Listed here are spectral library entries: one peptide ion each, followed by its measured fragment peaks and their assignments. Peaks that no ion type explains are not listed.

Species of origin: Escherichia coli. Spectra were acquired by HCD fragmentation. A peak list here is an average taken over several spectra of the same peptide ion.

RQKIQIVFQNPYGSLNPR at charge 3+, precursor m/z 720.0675
[
[175.120,26] <y1>
[201.124,9] <int SL>
[212.103,14] <int NP>
[272.173,9] <y2>
[276.135,8] <int FQ>
[452.238,19] <y8²⁺>
[628.372,8] <b10²⁺>
[643.357,36] <y6>
[654.412,8] <b5>
[806.415,23] <y7>
[864.951,38] <y15-NH3²⁺>
[903.469,100] <y8>
[1013.635,8] <b8>
[1017.515,30] <y9>
[1141.688,9] <b9>
[1145.579,14] <y10>
[1255.730,13] <b10>
[1292.643,17] <y11>
]
Reliability: 0.99

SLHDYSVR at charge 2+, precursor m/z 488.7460
[
[72.081,19] <imm V>
[86.097,30] <imm L/I>
[88.040,4] <imm D>
[110.071,100] <imm H>
[112.087,4] <imm R-NH3>
[136.076,4] <imm Y>
[158.092,7] <y1-NH3>
[173.128,57] <a2>
[175.119,30] <y1>
[201.123,7] <b2>
[251.150,12] <int LH>
[253.093,19] <int HD>
[320.171,13] <b3-H2O>
[338.181,9] <b3>
[361.219,6] <y3>
[379.683,4] <y6-H2O²⁺>
[388.688,91] <y6²⁺>
[445.230,4] <y7²⁺>
[524.282,31] <y4>
[639.308,43] <y5>
[776.366,12] <y6>
]
Reliability: 0.99